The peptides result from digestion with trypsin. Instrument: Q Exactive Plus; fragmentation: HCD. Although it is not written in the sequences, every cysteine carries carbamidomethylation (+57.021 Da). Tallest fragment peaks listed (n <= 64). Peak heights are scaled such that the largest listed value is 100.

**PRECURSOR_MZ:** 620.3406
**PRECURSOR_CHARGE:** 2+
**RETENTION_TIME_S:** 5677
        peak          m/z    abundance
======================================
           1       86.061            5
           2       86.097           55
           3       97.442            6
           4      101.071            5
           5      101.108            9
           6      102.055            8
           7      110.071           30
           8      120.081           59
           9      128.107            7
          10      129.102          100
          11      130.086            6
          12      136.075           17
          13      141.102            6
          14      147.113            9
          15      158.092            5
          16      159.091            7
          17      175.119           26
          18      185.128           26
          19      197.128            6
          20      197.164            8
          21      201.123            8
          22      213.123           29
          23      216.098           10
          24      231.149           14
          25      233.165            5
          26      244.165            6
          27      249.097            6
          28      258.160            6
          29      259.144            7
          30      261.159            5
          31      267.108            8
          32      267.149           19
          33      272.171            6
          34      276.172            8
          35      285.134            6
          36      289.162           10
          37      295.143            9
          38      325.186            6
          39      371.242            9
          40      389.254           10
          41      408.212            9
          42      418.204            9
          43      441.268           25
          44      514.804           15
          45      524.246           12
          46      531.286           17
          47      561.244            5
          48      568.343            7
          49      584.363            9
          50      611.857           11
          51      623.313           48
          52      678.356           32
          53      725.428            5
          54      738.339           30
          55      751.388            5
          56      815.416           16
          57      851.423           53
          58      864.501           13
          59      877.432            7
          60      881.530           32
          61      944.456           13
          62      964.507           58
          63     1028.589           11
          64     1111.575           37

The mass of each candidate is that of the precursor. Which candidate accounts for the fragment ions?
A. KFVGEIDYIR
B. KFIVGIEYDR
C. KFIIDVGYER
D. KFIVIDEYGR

C: KFIIDVGYER.

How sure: secure, 99%
Matched peaks: imm. L/I = 86.097, a1 = 101.108, imm. E = 102.055, imm. F = 120.081, imm. Y = 136.075, y1-NH3 = 158.092, y1 = 175.119, internal FI-CO = 233.165, b2-H2O = 258.160, b2-NH3 = 259.144, internal FI = 261.159, b2 = 276.172, b3-H2O = 371.242, b3 = 389.254, internal IIDV = 441.268, y4 = 524.246, y5 = 623.313, y6 = 738.339, y7 = 851.423, y8 = 964.507, y9 = 1111.575